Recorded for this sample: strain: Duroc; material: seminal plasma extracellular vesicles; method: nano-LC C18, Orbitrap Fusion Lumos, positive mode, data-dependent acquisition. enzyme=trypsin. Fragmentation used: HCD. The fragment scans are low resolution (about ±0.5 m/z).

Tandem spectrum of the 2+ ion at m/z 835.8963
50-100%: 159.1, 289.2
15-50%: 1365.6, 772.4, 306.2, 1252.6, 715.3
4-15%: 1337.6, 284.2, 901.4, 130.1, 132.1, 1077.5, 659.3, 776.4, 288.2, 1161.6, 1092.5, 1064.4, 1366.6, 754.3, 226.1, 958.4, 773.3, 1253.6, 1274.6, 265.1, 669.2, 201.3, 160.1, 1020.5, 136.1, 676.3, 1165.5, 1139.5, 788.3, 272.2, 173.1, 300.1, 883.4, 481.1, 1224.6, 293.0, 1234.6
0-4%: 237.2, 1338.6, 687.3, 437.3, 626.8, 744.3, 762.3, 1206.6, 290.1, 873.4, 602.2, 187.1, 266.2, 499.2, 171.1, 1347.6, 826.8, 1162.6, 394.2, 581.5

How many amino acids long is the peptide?
Residues: 14.

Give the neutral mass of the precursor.
1669.778 Da, which is the difference m/z − 1.00728 multiplied by 2.

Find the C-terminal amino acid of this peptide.
T = threonine.

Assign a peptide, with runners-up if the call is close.
ISTYEGPKTDC(cam)IWT, probability 0.99

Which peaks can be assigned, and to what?
immonium Y (136.1) | immonium W (159.1) | a2 (173.1) | b2 (201.3) | b3-H2O (284.2) | y2-H2O (288.2) | y2-NH3 (289.2) | y2 (306.2) | a4 (437.3) | b13(2+) (776.4) | y8 (1020.5) | y9 (1077.5) | b10 (1092.5) | y10 (1206.6) | a11 (1224.6) | b11-H2O (1234.6) | b11 (1252.6) | b11 isotope (1253.6) | a12 (1337.6) | b12-H2O (1347.6) | b12 (1365.6) | b12 isotope (1366.6)